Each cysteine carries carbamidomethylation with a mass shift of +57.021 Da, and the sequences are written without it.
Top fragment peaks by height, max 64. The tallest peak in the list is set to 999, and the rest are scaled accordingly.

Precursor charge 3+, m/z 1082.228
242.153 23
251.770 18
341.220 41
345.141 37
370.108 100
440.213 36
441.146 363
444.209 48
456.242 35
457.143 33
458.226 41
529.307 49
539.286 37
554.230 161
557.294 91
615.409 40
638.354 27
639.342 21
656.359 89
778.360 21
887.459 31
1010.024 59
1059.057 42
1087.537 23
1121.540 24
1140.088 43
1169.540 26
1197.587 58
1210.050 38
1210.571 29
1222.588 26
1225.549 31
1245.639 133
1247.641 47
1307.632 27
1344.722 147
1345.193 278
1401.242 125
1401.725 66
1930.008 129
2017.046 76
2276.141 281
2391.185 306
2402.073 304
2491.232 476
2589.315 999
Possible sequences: {"VTDGALVVVDCVSGVCVQTETVLRQAIAER": "good"}
Modifications: only the fixed ones
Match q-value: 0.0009
Neutral mass: 3243.662 Da
Matched peaks: internal-GALV (341.220) | internal-TDGA (345.141) | b5 (444.209) | internal-VQTE (458.226) | b6-H2O (539.286) | b6 (557.294) | b7-H2O (638.354) | b7 (656.359) | y15²⁺ (887.459) | y22²⁺ (1245.639) | y25²⁺ (1401.242) | y17 (1930.008) | y18 (2017.046) | y20 (2276.141) | y21 (2391.185) | y23 (2589.315)

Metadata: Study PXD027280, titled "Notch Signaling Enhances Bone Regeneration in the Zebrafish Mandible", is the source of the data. The sample material stems from Danio rerio. Sample conditions: material: regenerating mandible tissue. The peptides result from digestion with trypsin. The spectra were recorded on Q Exactive HF. Processing: isotope clusters collapsed and converted to charge 1; other peaks left as measured.